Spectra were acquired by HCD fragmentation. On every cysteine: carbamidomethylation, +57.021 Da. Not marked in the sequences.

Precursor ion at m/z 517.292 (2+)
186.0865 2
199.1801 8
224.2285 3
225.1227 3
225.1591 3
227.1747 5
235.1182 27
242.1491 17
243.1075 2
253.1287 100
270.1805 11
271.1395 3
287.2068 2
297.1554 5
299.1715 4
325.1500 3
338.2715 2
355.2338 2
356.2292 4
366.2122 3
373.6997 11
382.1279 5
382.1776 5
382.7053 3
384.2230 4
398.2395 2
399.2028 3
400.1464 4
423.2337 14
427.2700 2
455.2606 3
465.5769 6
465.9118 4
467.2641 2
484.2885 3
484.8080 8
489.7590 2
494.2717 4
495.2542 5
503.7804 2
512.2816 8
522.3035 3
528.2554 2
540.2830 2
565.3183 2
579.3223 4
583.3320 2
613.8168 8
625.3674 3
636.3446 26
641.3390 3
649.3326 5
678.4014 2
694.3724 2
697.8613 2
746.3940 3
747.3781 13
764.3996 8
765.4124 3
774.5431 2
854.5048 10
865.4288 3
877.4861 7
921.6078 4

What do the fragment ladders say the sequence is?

Charge 2+ and m/z 517.292 put the neutral mass of the precursor at 1032.569 Da.

y ladder from the C-terminus, baseline water + proton = 19.018:
y2 253.1287: +234.1109 = possibly A + Y, or F + S, or H + P (order not shown)
y3 366.2122: +113.0835 = L/I
y4 423.2337: +57.0215 = G
y5 522.3035: +99.0698 = V
y6 579.3223: +57.0188 = G
y7 636.3446: +57.0223 = G
y8 764.3996: +128.0550 = Q
y9 877.4861: +113.0865 = L/I
Taking the last y ion from MH+ leaves 156.09 = possibly R, or G + V (order not shown)

b fragments, read from the N-terminus, starting with one proton (1.007):
b2 270.1805: +269.1732 = possibly L/I + R (order not shown)
b3 398.2395: +128.0590 = Q
b4 455.2606: +57.0211 = G
b5 512.2816: +57.0210 = G

Reading, N- to C-terminus: <156.09>LQGGVGL<234.1109> (unresolved stretches are given as masses). L stands for leucine or isoleucine, which have the same mass.

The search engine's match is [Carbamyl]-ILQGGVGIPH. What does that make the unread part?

Gap 156.09 -> [Carbamyl]-I (156.090)
Gap 234.1109 -> PH (234.112)
Its calculated mass is 1032.572 Da, and the precursor gives 1032.569.

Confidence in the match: 0.99
Identified fragments:
253.1287	y2
366.2122	y3
423.2337	y4
522.3035	y5
579.3223	y6
636.3446	y7
764.3996	y8
382.7053	y8^2
877.4861	y9
270.1805	b2
398.2395	b3
455.2606	b4
512.2816	b5
235.1182	y2-18
747.3781	y8-17
494.2717	b5-18
495.2542	b5-17
484.2885	a5
186.0865	int. QG
242.1491	int. LQ
243.1075	int. QGG
271.1395	int. GGVG
299.1715	int. LQG